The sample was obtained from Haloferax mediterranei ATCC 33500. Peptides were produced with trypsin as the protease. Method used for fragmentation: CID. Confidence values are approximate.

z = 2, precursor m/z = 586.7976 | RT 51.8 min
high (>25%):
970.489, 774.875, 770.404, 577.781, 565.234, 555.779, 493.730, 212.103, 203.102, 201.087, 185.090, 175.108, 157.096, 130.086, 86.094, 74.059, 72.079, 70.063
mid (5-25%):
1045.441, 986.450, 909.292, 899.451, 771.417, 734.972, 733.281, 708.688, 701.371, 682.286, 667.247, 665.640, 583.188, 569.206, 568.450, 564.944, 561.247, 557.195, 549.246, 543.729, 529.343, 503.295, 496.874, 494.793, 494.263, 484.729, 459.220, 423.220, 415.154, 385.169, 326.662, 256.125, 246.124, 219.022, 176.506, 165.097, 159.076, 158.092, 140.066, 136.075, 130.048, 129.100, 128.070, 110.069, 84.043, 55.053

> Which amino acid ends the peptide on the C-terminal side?
Residue: lysine (K).

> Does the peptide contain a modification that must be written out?
No, none.

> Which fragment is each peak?
74.059: a1, 84.043: immonium E-H2O, 86.094: immonium L/I, 130.086: y1-NH3, 136.075: immonium Y, 175.108: a2, 185.090: b2-H2O, 203.102: b2, 256.125: b3-H2O, 385.169: b4-H2O, 423.220: y3, 494.263: y4, 577.781: parent-H2O²⁺, 770.404: y6, 899.451: y7, 970.489: y8

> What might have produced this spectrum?
TTAEYLAFEK
Reliability: firm
Not ruled out: nothing close